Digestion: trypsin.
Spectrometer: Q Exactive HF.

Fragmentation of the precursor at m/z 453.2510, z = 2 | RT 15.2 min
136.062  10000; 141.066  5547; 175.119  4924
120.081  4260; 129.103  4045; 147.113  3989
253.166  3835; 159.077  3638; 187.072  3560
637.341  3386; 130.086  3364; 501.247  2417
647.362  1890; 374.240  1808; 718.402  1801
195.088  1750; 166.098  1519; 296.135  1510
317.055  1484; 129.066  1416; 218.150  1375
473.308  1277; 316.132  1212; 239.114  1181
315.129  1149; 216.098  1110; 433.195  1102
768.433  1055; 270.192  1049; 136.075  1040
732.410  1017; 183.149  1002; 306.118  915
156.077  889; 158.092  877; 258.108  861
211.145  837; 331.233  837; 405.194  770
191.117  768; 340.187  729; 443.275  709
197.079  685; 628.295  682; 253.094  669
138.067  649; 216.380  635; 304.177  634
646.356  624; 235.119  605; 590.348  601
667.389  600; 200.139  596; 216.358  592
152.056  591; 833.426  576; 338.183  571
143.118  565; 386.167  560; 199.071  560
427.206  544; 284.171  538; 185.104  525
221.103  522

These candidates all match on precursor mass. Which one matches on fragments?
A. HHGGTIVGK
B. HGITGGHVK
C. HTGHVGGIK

Chosen: C (HTGHVGGIK).

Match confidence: 99%
Assigned peaks: y1 = 147.113, y4 = 374.240, y5 = 473.308, y7 = 667.389, y8 = 768.433, b2 = 239.114, b3 = 296.135, b4 = 433.195, y1-H2O = 129.103, y1-NH3 = 130.086, b2-H2O = 221.103, b7-H2O = 628.295